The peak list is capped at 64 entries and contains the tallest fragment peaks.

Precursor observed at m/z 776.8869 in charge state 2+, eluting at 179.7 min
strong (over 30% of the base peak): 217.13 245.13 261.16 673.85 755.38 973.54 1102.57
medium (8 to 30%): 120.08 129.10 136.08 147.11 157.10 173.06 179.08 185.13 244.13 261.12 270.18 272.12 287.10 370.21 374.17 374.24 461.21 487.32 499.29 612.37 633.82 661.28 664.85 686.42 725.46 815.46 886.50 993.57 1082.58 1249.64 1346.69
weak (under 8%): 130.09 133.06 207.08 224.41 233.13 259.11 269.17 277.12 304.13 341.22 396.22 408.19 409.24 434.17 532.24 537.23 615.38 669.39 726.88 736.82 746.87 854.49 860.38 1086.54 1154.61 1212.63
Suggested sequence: (carb)-YPFESAEAQLLNK (confident, 99%)
Molecular formula: C70H105N17O23
Share of listed intensity explained: 69%
Backbone bonds with an ion: 12 of 12
Protein match: Ribonucleoside-diphosphate reductase large subunit (RRM1, P23921)
Taxon: Homo sapiens
Order not fixed by the main ion series: none
Peak assignments: 120.08 [Imm-F], 129.10 [y1-18], 130.09 [y1-17], 136.08 [Imm-Y], 147.11 [y1], 179.08 [a1], 207.08 [b1], 217.13 [internal PF-28], 244.13 [y2-17], 245.13 [internal PF], 259.11 [internal FE-18], 261.16 [y2], 272.12 [internal AEA], 277.12 [internal FE], 304.13 [b2], 341.22 [internal LLN], 374.17 [internal PFE], 374.24 [y3], 461.21 [internal PFES], 487.32 [y4], 532.24 [internal PFESA], 615.38 [y5], 661.28 [internal PFESAE], 664.85 [y12-18(2+)], 669.39 [y6-17], 673.85 [y12(2+)], 686.42 [y6], 815.46 [y7], 886.50 [y8], 973.54 [y9], 1102.57 [y10], 1249.64 [y11], 1346.69 [y12]

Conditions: The sample was taken from Homo sapiens. Sample conditions: material: cells; strain: 143B.TK- and its rho0 derivative (mixed); method: SILAC labelling, Q Exactive; silac mix: rho0 cells versus parental 143B.TK- cells. The peptides result from digestion with trypsin. Fragmentation = HCD.